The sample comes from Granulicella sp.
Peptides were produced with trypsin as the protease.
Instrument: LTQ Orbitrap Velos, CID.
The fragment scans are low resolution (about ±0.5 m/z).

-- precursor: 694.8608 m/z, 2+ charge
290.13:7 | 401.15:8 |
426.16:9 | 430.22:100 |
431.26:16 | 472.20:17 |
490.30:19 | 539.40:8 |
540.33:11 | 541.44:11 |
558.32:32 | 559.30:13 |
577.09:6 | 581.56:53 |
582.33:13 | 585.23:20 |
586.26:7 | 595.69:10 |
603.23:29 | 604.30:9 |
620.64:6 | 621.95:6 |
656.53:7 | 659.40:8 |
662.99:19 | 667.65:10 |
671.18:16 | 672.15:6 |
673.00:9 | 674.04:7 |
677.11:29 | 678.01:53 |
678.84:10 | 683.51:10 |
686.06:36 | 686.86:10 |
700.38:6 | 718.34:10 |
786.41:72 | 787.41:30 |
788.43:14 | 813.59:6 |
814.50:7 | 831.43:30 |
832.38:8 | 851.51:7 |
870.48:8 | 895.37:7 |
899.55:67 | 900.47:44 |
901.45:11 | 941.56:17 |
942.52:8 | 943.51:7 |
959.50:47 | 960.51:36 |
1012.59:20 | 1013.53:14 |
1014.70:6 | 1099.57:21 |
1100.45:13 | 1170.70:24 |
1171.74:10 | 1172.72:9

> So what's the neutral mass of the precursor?
Using (m/z − 1.00728) × 2, the mass is 1387.707 Da.

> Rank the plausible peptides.
AM(ox)ASLIDLQPGEK (confidence 0.99)

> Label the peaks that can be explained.
430.22: y4
786.41: y7
899.55: y8
959.50: b9
900.47: y8 13C
686.06: p-H2O^2
960.51: b9 13C
558.32: y5
831.43: b8
787.41: y7 13C
603.23: b6
1170.70: y11
1099.57: y10
1012.59: y9
585.23: b6-H2O
490.30: b5
472.20: b5-H2O
941.56: b9-H2O
431.26: y4 13C
1013.53: y9 13C
1100.45: y10 13C
559.30: y5 13C
540.33: y5-H2O
718.34: b7
1171.74: y11 13C
604.30: b6 13C
832.38: b8 13C
659.40: y12^2
290.13: b3
586.26: b6-H2O 13C
700.38: b7-H2O